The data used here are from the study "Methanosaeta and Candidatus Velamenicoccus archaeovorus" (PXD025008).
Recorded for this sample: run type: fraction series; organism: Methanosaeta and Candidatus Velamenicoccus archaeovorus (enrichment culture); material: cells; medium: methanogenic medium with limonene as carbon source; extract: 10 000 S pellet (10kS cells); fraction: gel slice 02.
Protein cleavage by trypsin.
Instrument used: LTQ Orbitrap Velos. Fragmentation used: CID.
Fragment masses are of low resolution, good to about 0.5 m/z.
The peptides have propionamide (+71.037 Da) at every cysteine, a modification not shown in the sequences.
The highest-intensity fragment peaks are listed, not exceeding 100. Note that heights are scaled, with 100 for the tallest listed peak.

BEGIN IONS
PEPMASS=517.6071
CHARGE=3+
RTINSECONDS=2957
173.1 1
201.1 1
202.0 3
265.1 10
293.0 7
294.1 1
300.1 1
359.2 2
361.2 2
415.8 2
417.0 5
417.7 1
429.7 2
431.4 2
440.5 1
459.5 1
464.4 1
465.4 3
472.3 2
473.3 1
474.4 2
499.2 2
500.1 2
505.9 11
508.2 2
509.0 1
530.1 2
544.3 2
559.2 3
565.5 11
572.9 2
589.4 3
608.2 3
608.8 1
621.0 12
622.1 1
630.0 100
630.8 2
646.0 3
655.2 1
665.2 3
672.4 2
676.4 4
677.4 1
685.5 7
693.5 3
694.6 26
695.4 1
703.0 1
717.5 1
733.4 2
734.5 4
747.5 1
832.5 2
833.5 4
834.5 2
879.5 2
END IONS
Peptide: YEEAEVLKDISVR, 99%
Elemental formula: C68H111N17O24
Theoretical neutral mass: 1549.7988 Da
Precursor mass error: +0.4 ppm
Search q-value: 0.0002
Precursor neutral mass: 1549.799 Da
Order taken from the database: A4-E5, V6-K8, I10-R13
Peak annotations: 474.4: y_4 | 589.4: y_5 | 465.4: y_8^2 | 565.5: y_10^2 | 630.0: y_11^2 | 694.6: y_12^2 | 293.0: b_2 | 621.0: y_11-H2O^2 | 685.5: y_12-H2O^2 | 265.1: a_2